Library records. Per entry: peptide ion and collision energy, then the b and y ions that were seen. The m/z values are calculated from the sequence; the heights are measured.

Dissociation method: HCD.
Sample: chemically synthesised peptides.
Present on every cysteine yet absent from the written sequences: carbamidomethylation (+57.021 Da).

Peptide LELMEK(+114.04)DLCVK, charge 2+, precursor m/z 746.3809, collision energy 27
147.113	22	y1
243.134	96	b2
246.181	11	y2
356.218	47	b3
406.212	21	y3
503.255	9	y7²⁺
519.296	21	y4
568.776	27	y8²⁺
616.301	15	b5
625.318	100	y9²⁺
634.323	32	y5
689.839	30	y10²⁺
858.439	10	b6
876.461	45	y6
973.466	6	b7
1005.503	80	y7
1086.550	8	b8
1136.544	82	y8
1246.581	7	b9
1249.628	48	y9
1345.649	9	b10
1378.671	5	y10

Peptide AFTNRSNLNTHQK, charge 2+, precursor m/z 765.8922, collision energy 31
219.113	6	b2
275.171	31	y2
412.230	25	y3
513.278	19	y4
560.281	6	b10²⁺
606.316	19	y10²⁺
627.321	6	y5
628.810	44	b11²⁺
656.839	12	y11²⁺
692.839	100	b12²⁺
791.379	6	b7
904.464	19	b8
1018.506	38	b9
1119.554	56	b10
1256.613	69	b11
1384.672	6	b12

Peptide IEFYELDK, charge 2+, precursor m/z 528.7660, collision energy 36
147.113	23	y1
243.134	77	b2
262.140	62	y2
375.224	71	y3
390.202	4	b3
504.266	43	y4
553.266	8	b4
667.330	50	y5
682.308	3	b5
814.398	100	y6
943.441	49	y7

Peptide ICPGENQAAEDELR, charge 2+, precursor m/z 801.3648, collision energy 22
274.122	16	b2
557.239	1	b5
664.807	100	y12²⁺
732.352	1	y6
744.823	7	y13²⁺
803.389	2	y7
1045.491	2	y9
1328.608	19	y12

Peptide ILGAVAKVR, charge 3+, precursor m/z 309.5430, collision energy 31
175.119	26	y1
201.645	1	y3²⁺
227.175	3	b2
237.163	6	y4²⁺
274.187	12	y2
284.197	1	b3
286.698	22	y5²⁺
322.216	12	y6²⁺
350.727	28	y7²⁺
402.282	29	y3
407.269	6	y8²⁺
473.319	100	y4
572.388	35	y5
643.425	14	y6
700.446	40	y7

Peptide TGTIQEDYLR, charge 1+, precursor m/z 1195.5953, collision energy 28
175.119	29	y1
260.124	3	b3
288.203	6	y2
373.208	3	b4
451.266	100	y3
501.267	3	b5
566.293	26	y4
630.309	4	b6
695.336	3	y5
745.336	10	b7
823.394	3	y6
908.400	5	b8
936.479	3	y7
1021.484	3	b9
1037.526	5	y8
1094.548	2	y9

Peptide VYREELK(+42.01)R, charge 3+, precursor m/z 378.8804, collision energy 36
175.119	34	y1
345.224	15	y2
419.240	4	b3
436.751	21	y6²⁺
458.309	17	y3
518.283	100	y7²⁺
587.351	14	y4
677.325	1	b5
716.394	34	y5

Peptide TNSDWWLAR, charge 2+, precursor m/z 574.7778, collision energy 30
175.119	32	y1
216.098	49	b2
246.156	27	y2
303.130	8	b3
359.240	40	y3
418.157	7	b4
545.319	70	y4
731.399	68	y5
846.426	42	y6
933.458	100	y7
1047.501	9	y8